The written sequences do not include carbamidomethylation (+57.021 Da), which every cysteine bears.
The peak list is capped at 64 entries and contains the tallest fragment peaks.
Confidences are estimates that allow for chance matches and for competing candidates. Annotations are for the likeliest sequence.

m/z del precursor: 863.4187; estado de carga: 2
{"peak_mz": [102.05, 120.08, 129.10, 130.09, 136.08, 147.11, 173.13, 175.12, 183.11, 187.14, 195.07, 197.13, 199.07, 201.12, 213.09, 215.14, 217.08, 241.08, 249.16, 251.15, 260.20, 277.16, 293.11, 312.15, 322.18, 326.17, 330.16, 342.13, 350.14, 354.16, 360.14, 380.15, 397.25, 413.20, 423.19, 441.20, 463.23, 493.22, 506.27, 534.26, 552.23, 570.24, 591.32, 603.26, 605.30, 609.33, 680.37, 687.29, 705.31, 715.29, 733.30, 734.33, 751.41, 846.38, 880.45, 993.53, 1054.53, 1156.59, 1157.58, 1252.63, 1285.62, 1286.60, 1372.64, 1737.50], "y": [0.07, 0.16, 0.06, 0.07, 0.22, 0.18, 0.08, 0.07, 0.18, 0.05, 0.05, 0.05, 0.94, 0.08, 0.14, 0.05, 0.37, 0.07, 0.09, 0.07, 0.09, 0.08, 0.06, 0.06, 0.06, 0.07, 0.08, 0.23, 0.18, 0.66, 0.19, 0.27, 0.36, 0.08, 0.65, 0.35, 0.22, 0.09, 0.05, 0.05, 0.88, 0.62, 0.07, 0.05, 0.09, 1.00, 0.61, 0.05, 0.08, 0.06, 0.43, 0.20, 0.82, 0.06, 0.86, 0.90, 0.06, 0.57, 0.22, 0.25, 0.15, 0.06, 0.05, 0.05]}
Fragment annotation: 147.11: y1 | 260.20: y2 | 397.25: y3 | 609.33: y5 | 680.37: y6 | 751.41: y7 | 880.45: y8 | 993.53: y9 | 1156.59: y10 | 241.08: b2 | 354.16: b3 | 441.20: b4 | 570.24: b5 | 733.30: b6 | 846.38: b7 | 129.10: y1-H2O | 130.09: y1-NH3 | 591.32: y5-H2O | 423.19: b4-H2O | 552.23: b5-H2O | 715.29: b6-H2O | 213.09: a2 | 326.17: a3 | 413.20: a4 | 173.13: LS-CO internal | 183.11: LS-H2O internal | 199.07: SE-H2O internal | 201.12: LS internal | 217.08: SE internal | 249.16: YL-CO internal | 251.15: HI internal | 277.16: YL internal | 293.11: EY internal | 312.15: ELS-H2O internal | 330.16: ELS internal | 350.14: PDH internal | 380.15: SEY internal | 463.23: PDHI internal | 102.05: immonium E | 136.08: immonium Y
Best hit: [-17.0265]-QELSEYLEAAPDHIK (99%)
Chemical formula: C77H116N18O27
Calculated mass: 1724.8257 Da
Cleavages seen: 12 of 14
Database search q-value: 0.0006
Precursor neutral mass: 1724.823 Da
Order not fixed by the main ion series: Q1-E2, P11-D12

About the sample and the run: Organisms in this study: Dictyostelium discoideum and Salmonella enterica subsp. enterica serovar Typhimurium str. 14028S. Recorded for this sample: fraction: gel slice 4. Digestion was done with trypsin. These are HCD spectra acquired on Q Exactive.